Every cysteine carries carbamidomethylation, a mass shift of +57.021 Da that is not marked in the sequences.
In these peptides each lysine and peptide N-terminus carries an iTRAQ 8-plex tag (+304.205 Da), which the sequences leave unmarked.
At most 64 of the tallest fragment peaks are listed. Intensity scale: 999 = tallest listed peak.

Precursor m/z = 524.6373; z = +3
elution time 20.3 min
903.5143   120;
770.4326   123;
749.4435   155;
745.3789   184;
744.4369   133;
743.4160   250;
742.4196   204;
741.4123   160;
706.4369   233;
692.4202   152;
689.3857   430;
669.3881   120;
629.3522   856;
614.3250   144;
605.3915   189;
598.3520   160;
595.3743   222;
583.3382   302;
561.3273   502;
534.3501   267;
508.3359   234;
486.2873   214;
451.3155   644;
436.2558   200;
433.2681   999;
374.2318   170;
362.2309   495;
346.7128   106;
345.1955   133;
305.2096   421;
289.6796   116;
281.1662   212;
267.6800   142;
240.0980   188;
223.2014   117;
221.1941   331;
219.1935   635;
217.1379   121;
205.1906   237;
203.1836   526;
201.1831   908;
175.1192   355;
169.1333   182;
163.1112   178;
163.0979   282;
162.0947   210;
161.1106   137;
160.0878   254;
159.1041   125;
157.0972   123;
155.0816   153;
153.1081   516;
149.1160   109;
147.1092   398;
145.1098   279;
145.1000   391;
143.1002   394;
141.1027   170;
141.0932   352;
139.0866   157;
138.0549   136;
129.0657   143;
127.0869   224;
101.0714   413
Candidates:
1) QQQLTAM[+15.9949]K | 99%
Modifications: oxidation on M7
Calculated mass: 1570.8962 Da
Backbone bonds with an ion: 7 of 7
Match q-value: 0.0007
Precursor neutral mass: 1570.890 Da
Annotated peaks: 433.2681 b1 | 451.3155 y1 | 561.3273 b2 | 689.3857 b3 | 305.2096 cleaved tag | 101.0714 imm Q | 534.3501 y2-CH4SO | 706.4369 y4-CH4SO | 605.3915 y3-CH4SO | 598.3520 y2 | 770.4326 y4 | 903.5143 b5 | 669.3881 y3

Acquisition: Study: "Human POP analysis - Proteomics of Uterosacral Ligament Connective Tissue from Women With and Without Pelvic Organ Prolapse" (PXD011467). This sample is of Homo sapiens origin. Experimental condition: material: uterosacral ligament connective tissue. The sample was digested using trypsin. These spectra were measured on Q Exactive.